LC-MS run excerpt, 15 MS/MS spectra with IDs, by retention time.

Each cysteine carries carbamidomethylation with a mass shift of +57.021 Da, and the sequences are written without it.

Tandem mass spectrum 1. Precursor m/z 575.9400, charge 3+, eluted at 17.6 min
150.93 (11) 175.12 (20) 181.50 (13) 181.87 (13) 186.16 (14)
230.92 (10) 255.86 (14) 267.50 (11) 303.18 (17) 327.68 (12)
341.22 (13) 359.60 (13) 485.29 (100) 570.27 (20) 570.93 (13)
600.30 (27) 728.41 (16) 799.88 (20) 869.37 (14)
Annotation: 175.12 is y1 | 485.29 is y4 | 600.30 is y5 | 728.41 is y6 | 869.37 is b7 | 570.27 is p-NH3+++
Proposed peptide: KDEEGFYEKDPNVR
ID confidence: 0.90
Chemical formula: C75H112N20O27
Calculated mass: 1724.8006 Da
Residues the ladder does not order: K1-Y7, P11-V13

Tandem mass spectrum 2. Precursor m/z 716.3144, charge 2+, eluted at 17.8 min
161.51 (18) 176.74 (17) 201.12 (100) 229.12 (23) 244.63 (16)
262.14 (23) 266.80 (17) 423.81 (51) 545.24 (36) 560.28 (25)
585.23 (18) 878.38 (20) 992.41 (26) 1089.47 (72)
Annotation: 262.14 is y2 | 878.38 is y7 | 992.41 is y8 | 1089.47 is y9 | 545.24 is y9++ | 229.12 is b2 | 201.12 is a2
Proposed peptide: DINPNDNCINDK
ID confidence: 0.90
Chemical formula: C56H90N18O24S
Calculated mass: 1430.6096 Da
Residues the ladder does not order: D1-I2, D6-N10, D11-K12

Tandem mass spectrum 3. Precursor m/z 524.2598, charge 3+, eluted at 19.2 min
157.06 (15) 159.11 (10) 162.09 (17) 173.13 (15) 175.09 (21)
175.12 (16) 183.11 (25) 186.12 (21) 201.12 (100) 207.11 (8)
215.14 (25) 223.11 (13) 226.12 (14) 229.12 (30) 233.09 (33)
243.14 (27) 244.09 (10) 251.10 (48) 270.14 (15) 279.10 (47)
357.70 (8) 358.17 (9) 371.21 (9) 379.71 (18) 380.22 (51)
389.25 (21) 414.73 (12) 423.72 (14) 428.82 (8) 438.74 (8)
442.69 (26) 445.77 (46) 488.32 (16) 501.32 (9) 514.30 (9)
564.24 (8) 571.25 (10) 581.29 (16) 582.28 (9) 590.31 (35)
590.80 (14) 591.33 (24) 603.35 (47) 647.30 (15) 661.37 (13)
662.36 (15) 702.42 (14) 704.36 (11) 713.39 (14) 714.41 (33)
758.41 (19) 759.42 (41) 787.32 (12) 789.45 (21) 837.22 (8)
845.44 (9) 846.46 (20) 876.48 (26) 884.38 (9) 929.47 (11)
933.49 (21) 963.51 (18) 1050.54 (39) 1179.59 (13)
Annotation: 389.25 is y3 | 488.32 is y4 | 603.35 is y5 | 702.42 is y6 | 789.45 is y7 | 876.48 is y8 | 438.74 is y8++ | 963.51 is y9 | 1050.54 is y10 | 1179.59 is y11 | 590.31 is y11++ | 704.36 is y13++ | 279.10 is b2 | 581.29 is y11-H2O++ | 251.10 is a2
Proposed peptide: YDLESSSSVDVNKK
ID confidence: 0.99
Chemical formula: C66H107N17O27
Calculated mass: 1569.7522 Da
Residues the ladder does not order: N12-K14

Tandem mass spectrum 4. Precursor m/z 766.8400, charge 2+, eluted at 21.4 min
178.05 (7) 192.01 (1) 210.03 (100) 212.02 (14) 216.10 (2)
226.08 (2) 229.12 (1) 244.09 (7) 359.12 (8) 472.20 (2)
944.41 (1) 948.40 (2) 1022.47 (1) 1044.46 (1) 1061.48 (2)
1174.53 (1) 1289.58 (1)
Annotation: 948.40 is y8 | 1061.48 is y9 | 1289.58 is y11 | 244.09 is b2 | 359.12 is b3 | 472.20 is b4 | 1044.46 is y9-NH3 | 226.08 is b2-H2O | 216.10 is a2
Proposed peptide: NEDIIDNEKDDNV
ID confidence: 0.90
Chemical formula: C61H97N17O29
Calculated mass: 1531.6638 Da
Residues the ladder does not order: N1-E2, D6-V13

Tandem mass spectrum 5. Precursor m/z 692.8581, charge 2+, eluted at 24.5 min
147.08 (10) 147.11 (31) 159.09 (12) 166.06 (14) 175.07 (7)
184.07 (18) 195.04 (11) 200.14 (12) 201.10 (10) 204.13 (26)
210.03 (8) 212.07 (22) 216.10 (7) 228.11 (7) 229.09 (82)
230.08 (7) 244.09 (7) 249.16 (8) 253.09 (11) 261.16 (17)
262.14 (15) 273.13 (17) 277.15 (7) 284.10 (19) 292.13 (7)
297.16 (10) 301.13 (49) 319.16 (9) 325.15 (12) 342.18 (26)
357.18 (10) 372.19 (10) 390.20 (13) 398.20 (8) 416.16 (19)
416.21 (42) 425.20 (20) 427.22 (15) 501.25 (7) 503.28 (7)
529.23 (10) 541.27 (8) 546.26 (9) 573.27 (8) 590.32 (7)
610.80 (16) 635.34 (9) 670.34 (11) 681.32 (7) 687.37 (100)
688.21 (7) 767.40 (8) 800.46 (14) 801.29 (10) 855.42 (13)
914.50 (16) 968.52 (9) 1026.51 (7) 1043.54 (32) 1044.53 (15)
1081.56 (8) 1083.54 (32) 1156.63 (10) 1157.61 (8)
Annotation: 147.11 is y1 | 261.16 is y2 | 390.20 is y3 | 503.28 is y4 | 590.32 is y5 | 687.37 is y6 | 800.46 is y7 | 914.50 is y8 | 1043.54 is y9 | 1156.63 is y10 | 229.09 is b2 | 342.18 is b3 | 372.19 is y3-H2O | 670.34 is y6-NH3 | 1026.51 is y9-NH3 | 212.07 is b2-NH3 | 325.15 is b3-NH3 | 681.32 is b6-NH3 | 201.10 is a2 | 216.10 is internal EN-CO | 244.09 is internal EN | 357.18 is internal NIE | 427.22 is internal PSIE | 541.27 is internal PSIEN
Proposed peptide: NNIENIPSIENK
ID confidence: 0.99
Chemical formula: C58H97N17O22
Calculated mass: 1383.6994 Da
Residues the ladder does not order: none

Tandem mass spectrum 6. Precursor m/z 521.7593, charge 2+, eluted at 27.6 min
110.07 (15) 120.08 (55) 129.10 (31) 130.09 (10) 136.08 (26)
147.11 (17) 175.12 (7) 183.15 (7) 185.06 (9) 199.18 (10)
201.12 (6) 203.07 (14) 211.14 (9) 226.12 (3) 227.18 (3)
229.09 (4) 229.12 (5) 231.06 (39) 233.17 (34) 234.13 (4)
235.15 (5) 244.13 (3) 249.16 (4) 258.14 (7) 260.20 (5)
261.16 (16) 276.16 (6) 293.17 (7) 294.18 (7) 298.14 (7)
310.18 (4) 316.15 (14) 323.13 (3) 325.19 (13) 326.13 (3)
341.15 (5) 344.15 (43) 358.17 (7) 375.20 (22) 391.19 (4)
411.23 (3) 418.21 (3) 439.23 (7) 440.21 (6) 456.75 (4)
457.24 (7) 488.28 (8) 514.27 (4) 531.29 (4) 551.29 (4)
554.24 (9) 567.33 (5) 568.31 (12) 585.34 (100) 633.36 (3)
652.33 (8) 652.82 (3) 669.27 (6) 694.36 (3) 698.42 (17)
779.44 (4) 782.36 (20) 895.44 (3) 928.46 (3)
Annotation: 147.11 is y1 | 276.16 is y2 | 391.19 is y3 | 554.24 is y4 | 669.27 is y5 | 782.36 is y6 | 895.44 is y7 | 261.16 is b2 | 652.33 is b5 | 129.10 is y1-H2O | 130.09 is y1-NH3 | 258.14 is y2-H2O | 326.13 is y5-H2O++ | 233.17 is a2 | 120.08 is immonium F | 136.08 is immonium Y
Proposed peptide: FIIDYDEK
ID confidence: 0.99
Chemical formula: C49H71N9O16
Calculated mass: 1041.5019 Da
Residues the ladder does not order: none

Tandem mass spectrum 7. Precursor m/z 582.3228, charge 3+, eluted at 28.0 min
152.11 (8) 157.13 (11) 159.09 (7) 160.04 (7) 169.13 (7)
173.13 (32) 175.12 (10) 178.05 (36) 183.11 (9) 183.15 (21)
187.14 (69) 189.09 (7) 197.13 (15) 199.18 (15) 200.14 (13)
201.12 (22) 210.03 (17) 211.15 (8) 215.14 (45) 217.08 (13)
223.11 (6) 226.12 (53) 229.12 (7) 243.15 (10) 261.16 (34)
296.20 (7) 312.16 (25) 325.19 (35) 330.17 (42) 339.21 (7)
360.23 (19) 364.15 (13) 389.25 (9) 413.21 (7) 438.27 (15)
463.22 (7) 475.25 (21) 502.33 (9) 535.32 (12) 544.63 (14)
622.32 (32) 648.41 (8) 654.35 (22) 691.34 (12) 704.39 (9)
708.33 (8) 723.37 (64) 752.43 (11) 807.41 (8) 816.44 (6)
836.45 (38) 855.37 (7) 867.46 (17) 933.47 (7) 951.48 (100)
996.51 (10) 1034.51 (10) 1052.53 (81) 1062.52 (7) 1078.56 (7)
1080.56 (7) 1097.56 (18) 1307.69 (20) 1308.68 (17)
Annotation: 389.25 is y3 | 502.33 is y4 | 752.43 is y6 | 867.46 is y7 | 996.51 is y8 | 1097.56 is y9 | 1307.69 is y11 | 654.35 is y11++ | 816.44 is y14++ | 544.63 is y14+++ | 211.15 is b2 | 339.21 is b3 | 438.27 is b4 | 535.32 is b5 | 648.41 is b6 | 1080.56 is b10 | 183.15 is a2
Proposed peptide: IPQVPITEDSYLNKK
ID confidence: 0.95
Chemical formula: C79H129N19O25
Calculated mass: 1743.9407 Da
Residues the ladder does not order: N13-K15

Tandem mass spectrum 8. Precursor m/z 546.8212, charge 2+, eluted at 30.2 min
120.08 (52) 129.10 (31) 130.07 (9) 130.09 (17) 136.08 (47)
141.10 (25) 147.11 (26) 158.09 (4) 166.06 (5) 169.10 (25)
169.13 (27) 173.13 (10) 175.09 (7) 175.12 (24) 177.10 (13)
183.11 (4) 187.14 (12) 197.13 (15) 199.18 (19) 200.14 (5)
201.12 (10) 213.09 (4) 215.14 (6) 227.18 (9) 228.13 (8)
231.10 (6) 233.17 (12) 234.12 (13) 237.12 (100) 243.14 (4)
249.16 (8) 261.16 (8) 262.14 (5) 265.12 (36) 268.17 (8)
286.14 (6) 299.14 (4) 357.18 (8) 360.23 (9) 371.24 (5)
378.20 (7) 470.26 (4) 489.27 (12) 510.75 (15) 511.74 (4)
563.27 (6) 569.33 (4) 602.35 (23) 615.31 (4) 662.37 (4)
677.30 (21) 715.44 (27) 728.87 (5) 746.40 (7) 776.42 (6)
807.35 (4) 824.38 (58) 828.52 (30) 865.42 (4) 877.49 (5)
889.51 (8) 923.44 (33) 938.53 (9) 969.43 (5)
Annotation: 147.11 is y1 | 360.23 is y3 | 489.27 is y4 | 602.35 is y5 | 715.44 is y6 | 828.52 is y7 | 265.12 is b2 | 378.20 is b3 | 129.10 is y1-H2O | 130.09 is y1-NH3 | 237.12 is a2 | 357.18 is internal LEN | 470.26 is internal ILEN | 136.08 is immonium Y
Proposed peptide: TYIILENVK
ID confidence: 0.99
Chemical formula: C51H85N11O15
Calculated mass: 1091.6227 Da
Residues the ladder does not order: T1-Y2, N7-V8

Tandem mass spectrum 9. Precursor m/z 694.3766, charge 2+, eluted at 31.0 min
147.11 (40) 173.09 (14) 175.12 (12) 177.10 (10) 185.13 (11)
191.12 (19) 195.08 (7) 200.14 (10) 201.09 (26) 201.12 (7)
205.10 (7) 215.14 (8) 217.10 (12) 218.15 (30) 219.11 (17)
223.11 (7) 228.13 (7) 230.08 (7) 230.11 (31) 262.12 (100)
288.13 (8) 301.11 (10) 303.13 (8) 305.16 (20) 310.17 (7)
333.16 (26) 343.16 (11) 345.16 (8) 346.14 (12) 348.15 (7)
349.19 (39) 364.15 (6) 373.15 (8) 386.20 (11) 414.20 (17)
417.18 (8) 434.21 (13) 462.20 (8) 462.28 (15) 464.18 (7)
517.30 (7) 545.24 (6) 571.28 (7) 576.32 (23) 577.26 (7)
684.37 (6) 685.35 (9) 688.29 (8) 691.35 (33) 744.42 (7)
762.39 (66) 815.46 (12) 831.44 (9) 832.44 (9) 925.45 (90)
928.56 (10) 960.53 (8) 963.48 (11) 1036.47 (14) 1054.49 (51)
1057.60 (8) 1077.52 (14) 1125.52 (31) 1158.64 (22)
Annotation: 147.11 is y1 | 517.30 is y4 | 744.42 is y6 | 815.46 is y7 | 1057.60 is y9 | 1158.64 is y10 | 230.11 is b2 | 386.20 is y3-H2O
Proposed peptide: TQTELANLLQEK
ID confidence: 0.90
Chemical formula: C59H102N16O22
Calculated mass: 1386.7355 Da
Residues the ladder does not order: T1-Q2, E4-L5, N7-L8, L9-E11
Likely also present: GGFAEYADNLMAK/2 at m/z 693.82, with 218.15 is y2 | 262.12 is b3 | 333.16 is b4 | 349.19 is y3 | 462.20 is b5 | 462.28 is y4 | 576.32 is y5 | 691.35 is y6 | 762.39 is y7 | 925.45 is y8 | 1054.49 is y9 | 1125.52 is y10

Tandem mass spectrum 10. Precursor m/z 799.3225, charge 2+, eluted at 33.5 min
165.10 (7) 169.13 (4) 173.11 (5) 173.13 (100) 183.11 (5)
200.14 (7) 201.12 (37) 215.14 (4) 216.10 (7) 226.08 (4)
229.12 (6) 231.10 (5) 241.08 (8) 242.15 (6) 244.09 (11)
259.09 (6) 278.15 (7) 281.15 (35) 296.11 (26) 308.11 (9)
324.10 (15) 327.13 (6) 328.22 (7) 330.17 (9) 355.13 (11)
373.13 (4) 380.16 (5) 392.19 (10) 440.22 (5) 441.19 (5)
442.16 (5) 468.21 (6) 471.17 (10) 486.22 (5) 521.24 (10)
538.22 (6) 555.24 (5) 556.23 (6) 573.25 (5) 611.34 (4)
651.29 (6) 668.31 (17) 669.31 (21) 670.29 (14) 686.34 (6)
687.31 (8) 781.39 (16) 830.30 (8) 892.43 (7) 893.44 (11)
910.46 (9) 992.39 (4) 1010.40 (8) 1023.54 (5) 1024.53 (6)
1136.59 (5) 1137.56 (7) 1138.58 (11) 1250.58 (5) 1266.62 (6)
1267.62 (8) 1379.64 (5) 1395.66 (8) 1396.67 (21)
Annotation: 281.15 is y2 | 441.19 is y3 | 229.12 is b2 | 330.17 is b3 | 1010.40 is b8 | 830.30 is b7-NH3 | 992.39 is b8-H2O | 201.12 is a2
Proposed peptide: LDTNNECYFCYV
ID confidence: 0.90
Chemical formula: C69H96N16O24S2
Calculated mass: 1596.6225 Da
Residues the ladder does not order: L1-D2, N4-Y8, Y11-V12

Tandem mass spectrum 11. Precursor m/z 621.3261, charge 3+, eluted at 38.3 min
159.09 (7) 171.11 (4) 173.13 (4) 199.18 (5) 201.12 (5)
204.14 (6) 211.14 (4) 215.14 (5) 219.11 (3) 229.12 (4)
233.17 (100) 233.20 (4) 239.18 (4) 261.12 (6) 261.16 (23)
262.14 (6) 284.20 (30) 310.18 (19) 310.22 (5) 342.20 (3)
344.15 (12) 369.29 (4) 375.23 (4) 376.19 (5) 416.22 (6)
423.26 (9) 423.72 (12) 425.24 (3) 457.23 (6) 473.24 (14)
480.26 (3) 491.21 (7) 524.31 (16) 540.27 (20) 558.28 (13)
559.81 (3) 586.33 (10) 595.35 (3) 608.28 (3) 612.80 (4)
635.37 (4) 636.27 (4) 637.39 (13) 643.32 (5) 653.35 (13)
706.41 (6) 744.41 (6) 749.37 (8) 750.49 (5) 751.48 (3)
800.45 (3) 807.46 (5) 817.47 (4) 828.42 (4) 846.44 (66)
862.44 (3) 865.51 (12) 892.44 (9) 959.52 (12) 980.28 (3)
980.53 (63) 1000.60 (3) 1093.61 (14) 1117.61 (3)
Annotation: 262.14 is y2 | 375.23 is y3 | 635.37 is y5 | 706.41 is y6 | 807.46 is y7 | 892.44 is b8
Proposed peptide: KGYVSLEDYTAFLIDK
ID confidence: 0.90
Chemical formula: C87H132N18O27
Calculated mass: 1860.9509 Da
Residues the ladder does not order: K1-D8, F12-L13, D15-K16
Likely also present: FLDDIITIYK/2 at m/z 620.85, with 261.16 is b2 | 310.18 is y2 | 376.19 is b3 | 423.26 is y3 | 491.21 is b4 | 637.39 is y5 | 865.51 is y7 | 980.53 is y8 | 1093.61 is y9

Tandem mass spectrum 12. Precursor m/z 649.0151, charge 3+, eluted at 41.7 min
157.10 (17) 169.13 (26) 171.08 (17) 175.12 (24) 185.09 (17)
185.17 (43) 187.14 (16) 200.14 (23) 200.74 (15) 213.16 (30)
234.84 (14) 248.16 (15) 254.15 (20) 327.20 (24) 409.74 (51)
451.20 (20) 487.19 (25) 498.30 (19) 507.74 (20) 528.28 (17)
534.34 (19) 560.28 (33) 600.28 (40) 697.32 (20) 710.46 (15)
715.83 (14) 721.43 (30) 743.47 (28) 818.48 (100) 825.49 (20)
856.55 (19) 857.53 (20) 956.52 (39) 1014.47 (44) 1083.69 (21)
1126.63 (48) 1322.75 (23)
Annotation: 721.43 is y6 | 818.48 is y7 | 409.74 is y7++ | 487.19 is b4 | 600.28 is b5 | 697.32 is b6 | 1014.47 is b9 | 507.74 is b9++
Proposed peptide: SFHDLPPYGIPSLFNIK
ID confidence: 0.90
Chemical formula: C94H137N21O24
Calculated mass: 1944.0145 Da
Residues the ladder does not order: S1-D4, P7-G9, S12-K17

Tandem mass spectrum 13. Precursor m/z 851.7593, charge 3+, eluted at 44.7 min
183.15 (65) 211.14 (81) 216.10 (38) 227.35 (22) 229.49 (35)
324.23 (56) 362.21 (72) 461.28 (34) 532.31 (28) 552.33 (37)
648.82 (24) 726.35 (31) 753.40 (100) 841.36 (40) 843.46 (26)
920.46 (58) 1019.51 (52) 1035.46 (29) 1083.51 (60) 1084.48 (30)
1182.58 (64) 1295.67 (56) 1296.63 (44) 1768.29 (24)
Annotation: 362.21 is y3 | 461.28 is y4 | 532.31 is y5 | 920.46 is y8 | 1019.51 is y9 | 1035.46 is b8
Proposed peptide: WSYEEINIADLSLVDCIAVSQK
ID confidence: 0.90
Chemical formula: C113H177N27O38S
Calculated mass: 2552.2469 Da
Residues the ladder does not order: W1-I8, A9-L13, D15-I17, S20-K22

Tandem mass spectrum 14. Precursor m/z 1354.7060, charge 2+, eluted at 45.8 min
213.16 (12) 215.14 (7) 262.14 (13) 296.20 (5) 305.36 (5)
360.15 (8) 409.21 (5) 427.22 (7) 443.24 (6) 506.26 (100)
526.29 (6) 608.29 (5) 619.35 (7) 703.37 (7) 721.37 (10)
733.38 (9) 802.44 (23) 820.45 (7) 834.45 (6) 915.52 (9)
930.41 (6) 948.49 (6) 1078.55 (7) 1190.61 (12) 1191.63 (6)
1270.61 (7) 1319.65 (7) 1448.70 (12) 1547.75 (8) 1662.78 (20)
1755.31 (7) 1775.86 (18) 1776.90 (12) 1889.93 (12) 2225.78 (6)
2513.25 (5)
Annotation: 262.14 is y2 | 409.21 is y3 | 506.26 is y4 | 619.35 is y5 | 733.38 is y6 | 834.45 is y7 | 948.49 is y8 | 1190.61 is y10 | 1319.65 is y11 | 1448.70 is y12 | 1547.75 is y13 | 1662.78 is y14 | 1775.86 is y15 | 213.16 is b2 | 820.45 is b7 | 802.44 is b7-H2O | 915.52 is b8-H2O | 215.14 is internal LT | 360.15 is internal PFD
Proposed peptide: LVLTETYLIDVEELENTNIPFDK
ID confidence: 0.99
Chemical formula: C123H194N26O42
Calculated mass: 2707.3844 Da
Residues the ladder does not order: L1-V2, L3-Y7, L14-E15, D22-K23

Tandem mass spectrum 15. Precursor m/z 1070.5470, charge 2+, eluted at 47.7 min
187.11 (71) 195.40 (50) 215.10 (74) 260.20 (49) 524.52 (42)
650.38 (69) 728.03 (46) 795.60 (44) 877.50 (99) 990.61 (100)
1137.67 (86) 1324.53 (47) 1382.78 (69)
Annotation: 260.20 is y2 | 650.38 is y5 | 877.50 is y7 | 990.61 is y8 | 1137.67 is y9 | 1382.78 is y11 | 215.10 is b2 | 187.11 is a2
Proposed peptide: DVIDNNSNMFINLYNILK
ID confidence: 0.90
Chemical formula: C95H150N24O30S
Calculated mass: 2139.0670 Da
Residues the ladder does not order: D1-V2, I3-S7, N8-M9, N12-L13, Y14-I16, L17-K18

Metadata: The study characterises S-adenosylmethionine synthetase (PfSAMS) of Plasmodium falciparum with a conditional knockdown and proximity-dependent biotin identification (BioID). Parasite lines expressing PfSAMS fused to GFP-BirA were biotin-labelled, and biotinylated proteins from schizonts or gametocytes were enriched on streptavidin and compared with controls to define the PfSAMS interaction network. Experimental condition: organism: Plasmodium falciparum; strain: NF54; extract: streptavidin pull-down of biotinylated proteins; method: nanoLC-MS/MS Orbitrap Exploris 480 DDA positive mode. Proteolysis was carried out with trypsin. Precursor fragmentation: HCD.